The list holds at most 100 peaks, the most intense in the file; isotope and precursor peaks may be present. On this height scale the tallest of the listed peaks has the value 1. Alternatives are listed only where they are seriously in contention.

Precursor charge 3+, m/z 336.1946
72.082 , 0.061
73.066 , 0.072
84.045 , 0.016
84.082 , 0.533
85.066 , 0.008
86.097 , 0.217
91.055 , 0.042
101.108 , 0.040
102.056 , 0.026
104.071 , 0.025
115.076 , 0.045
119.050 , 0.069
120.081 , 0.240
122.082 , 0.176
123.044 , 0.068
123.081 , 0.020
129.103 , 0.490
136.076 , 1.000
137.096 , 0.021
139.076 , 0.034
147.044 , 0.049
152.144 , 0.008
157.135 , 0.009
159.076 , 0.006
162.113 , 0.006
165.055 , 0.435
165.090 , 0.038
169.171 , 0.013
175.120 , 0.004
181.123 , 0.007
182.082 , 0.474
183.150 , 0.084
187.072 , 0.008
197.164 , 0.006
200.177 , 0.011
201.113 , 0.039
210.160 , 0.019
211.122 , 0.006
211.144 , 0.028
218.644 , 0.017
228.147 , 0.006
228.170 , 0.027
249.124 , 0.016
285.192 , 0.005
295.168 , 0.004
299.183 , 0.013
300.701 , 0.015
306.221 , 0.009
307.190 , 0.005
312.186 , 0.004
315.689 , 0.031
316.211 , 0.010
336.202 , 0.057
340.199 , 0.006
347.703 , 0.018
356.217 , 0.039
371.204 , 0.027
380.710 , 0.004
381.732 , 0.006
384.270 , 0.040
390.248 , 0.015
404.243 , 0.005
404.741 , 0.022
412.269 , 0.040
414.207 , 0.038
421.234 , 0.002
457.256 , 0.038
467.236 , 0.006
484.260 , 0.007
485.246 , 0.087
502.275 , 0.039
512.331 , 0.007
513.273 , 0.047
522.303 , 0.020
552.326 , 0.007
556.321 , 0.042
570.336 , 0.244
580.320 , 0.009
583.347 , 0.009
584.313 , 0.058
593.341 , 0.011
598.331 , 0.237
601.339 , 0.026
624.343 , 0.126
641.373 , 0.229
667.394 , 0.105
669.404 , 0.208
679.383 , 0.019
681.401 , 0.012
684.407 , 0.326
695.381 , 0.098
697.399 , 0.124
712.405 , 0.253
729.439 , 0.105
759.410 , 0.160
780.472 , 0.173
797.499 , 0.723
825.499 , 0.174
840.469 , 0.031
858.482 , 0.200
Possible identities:
1. KVGEARALY [99%]
Modifications: none | Calculated monoisotopic mass: 1005.5607 Da | Matched intensity: 48% | Bond coverage: 7 of 8 | Precursor neutral mass: 1005.562 Da | Order not shown by the fragments: K1-V2
Assigned peaks:
182.082: y1
295.168: y2
522.303: y4
593.341: y5
228.170: b2
285.192: b3
641.373: b6
712.405: b7
825.499: b8
210.160: b2-H2O
211.144: b2-NH3
624.343: b6-NH3
312.186: b6-H2O^2
695.381: b7-NH3
347.703: b7-H2O^2
404.243: b8-H2O^2
404.741: b8-NH3^2
101.108: a1
200.177: a2
797.499: a8
299.183: int ARA
412.269: int ARAL
414.207: int GEAR
72.082: imm(V)
84.045: imm(E-H2O)
84.082: imm(K-NH3)
86.097: imm(L/I)
102.056: imm(E)
136.076: imm(Y)

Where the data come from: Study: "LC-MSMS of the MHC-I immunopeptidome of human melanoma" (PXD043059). The sample derives from Homo sapiens. Conditions of this sample: extract: MHC class I immunoprecipitated peptides. Digestion protocol: none (no protease). Measured on orbitrap.